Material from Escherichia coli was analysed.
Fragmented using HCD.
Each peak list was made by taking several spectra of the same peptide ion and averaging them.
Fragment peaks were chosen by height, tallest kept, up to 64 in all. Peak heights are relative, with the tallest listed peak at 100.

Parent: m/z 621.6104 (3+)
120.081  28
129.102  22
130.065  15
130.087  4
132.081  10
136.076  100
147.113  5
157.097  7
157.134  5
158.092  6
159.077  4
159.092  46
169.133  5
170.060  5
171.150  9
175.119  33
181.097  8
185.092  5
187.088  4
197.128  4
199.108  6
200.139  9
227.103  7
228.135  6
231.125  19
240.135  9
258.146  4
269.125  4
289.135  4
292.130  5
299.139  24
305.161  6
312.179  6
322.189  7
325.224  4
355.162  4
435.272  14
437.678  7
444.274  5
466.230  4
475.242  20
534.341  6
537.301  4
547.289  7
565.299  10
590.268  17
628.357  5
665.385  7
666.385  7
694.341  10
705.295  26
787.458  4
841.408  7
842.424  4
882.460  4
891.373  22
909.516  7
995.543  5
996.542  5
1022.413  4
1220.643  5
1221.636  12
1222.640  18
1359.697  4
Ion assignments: 136.076: immonium Y, 159.092: immonium W, 175.119: y_1, 120.081: immonium F, 705.295: y_5, 891.373: y_6, 475.242: y_3, 590.268: y_4, 694.341: b_6, 565.299: b_5, 240.135: int. EK-H2O, 181.097: a_2, 437.678: y_6-NH3++, 547.289: b_5-H2O, 227.103: int. PE, 841.408: b_7, 312.179: y_2, 199.108: int. PE-CO, 158.092: y_1-NH3, 258.146: int. EK, 466.230: b_4, 842.424: b_7 iso1, 1022.413: y_7, 537.301: a_5
Sequence: Q(pyro)PEKVEFMWDDYHR (near certain)
Modifications: cyclisation to pyroglutamate on Q1